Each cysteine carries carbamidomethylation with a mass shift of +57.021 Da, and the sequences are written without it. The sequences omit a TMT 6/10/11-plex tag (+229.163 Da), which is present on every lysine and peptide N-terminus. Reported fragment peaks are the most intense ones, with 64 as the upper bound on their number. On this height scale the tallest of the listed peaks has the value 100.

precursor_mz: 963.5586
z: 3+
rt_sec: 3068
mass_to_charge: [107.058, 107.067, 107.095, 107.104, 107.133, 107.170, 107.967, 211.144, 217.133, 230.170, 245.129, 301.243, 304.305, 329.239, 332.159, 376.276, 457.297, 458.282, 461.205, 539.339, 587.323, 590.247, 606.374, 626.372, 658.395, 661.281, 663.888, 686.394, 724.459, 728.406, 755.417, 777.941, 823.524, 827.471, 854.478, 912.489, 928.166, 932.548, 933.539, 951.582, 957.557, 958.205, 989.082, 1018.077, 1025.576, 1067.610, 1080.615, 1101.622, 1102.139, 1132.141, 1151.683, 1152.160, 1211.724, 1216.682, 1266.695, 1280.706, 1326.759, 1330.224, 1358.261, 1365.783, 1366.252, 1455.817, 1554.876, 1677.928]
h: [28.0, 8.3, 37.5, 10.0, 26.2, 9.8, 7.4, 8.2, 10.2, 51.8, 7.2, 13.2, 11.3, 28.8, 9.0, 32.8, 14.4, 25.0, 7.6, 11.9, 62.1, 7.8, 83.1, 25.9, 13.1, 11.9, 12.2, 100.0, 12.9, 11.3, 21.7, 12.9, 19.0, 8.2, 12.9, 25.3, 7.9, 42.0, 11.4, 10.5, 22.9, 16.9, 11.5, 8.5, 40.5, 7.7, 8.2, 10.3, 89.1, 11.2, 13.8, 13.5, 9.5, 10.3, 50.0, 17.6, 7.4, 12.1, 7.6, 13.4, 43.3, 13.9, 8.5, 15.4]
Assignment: VEEVPELPLVVEDKVESYK
Confidence: 0.99
Modifications: only the fixed ones; Bonds covered: 16 of 18; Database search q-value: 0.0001; Order not fixed by the main ion series: P5-E6, P8-L9
Peak assignments:
mz,ion
686.394,b4
1102.139,y15++
606.374,y6++
587.323,b3
230.170,intact tag
932.548,y12++
1025.576,b7
376.276,y1
329.239,b1
626.372,y3
912.489,b6
458.282,b2
957.557,precursor-H2O+++
755.417,y4
1280.706,y18++
1677.928,b13
1455.817,y8
1151.683,y16++
301.243,a1
658.395,a4
777.941,y9++
854.478,y5
663.888,y7++
539.339,y2
989.082,y13++
728.406,y8++
1132.141,b16++
1211.724,y6
1554.876,y9
1018.077,b14++
827.471,y10++
211.144,internal-LP
1067.610,b15++
1326.759,y7

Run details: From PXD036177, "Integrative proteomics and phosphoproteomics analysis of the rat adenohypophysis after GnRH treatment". Sampled organism(s): Rattus norvegicus. Experimental condition: material: adenohypophysis; multiplexed conditions: negative control and GnRH (gonadorelin) treated. Proteins were cut into peptides with trypsin. The instrument in this experiment was Q Exactive HF; ions were fragmented by HCD.